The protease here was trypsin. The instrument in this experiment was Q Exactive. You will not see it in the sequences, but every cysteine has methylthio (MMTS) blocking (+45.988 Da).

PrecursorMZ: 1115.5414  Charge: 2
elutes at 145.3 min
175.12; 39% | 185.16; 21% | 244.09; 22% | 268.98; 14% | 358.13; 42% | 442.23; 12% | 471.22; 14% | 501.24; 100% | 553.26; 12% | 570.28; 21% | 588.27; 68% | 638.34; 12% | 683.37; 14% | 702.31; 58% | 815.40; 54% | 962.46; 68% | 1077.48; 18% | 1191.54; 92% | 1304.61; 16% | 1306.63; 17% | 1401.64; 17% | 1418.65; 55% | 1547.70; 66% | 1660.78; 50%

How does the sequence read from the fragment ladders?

At charge 2+, a precursor m/z of 1115.5414 gives a neutral mass of 2229.068 Da.

The y series is read from the C-terminus and starts from water plus a proton (19.018):
y1 175.12: +156.10 = R
y ion 501.24: +326.12 = maybe Y + Y
y ion 588.27: +87.03 = S
y ion 702.31: +114.04 = N
y ion 815.40: +113.09 = L/I
y ion 962.46: +147.06 = F
y ion 1077.48: +115.02 = D
y ion 1191.54: +114.06 = N
y ion 1304.61: +113.07 = L/I
y ion 1418.65: +114.04 = N
y ion 1547.70: +129.05 = E
y ion 1660.78: +113.08 = L/I
Subtract the last y ion from the whole peptide (MH+): 569.30 = an unread stretch

The b-ion series, read from the N-terminus, with a start of 1.007 (one proton):
b ion 442.23: +441.22 = an unread stretch
b ion 570.28: +128.05 = Q
b ion 683.37: +113.09 = L/I

That gives {441.22}QLENLNDFLNS{326.12}R; these steps do not settle the rest. Leu and Ile weigh the same, so both are written L.

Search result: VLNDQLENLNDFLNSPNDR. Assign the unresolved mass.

VLND accounts for the 441.22 gap (calc. 441.222).
PND accounts for the 326.12 gap (calc. 326.123).
The peptide's calculated mass is 2229.066 Da.

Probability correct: 0.99
Peak annotations: 501.24 -> y4+ | 1191.54 -> y10+ | 962.46 -> y8+ | 588.27 -> y5+ | 1547.70 -> y13+ | 702.31 -> y6+ | 1418.65 -> y12+ | 815.40 -> y7+ | 1660.78 -> y14+ | 358.13 -> internal NDQ | 175.12 -> y1+ | 244.09 -> internal DQ | 570.28 -> b5+ | 185.16 -> a2+ | 1077.48 -> y9+ | 1401.64 -> y12-NH3+ | 1304.61 -> y11+ | 683.37 -> b6+ | 471.22 -> internal LNDQ | 442.23 -> b4+ | 553.26 -> b5-NH3+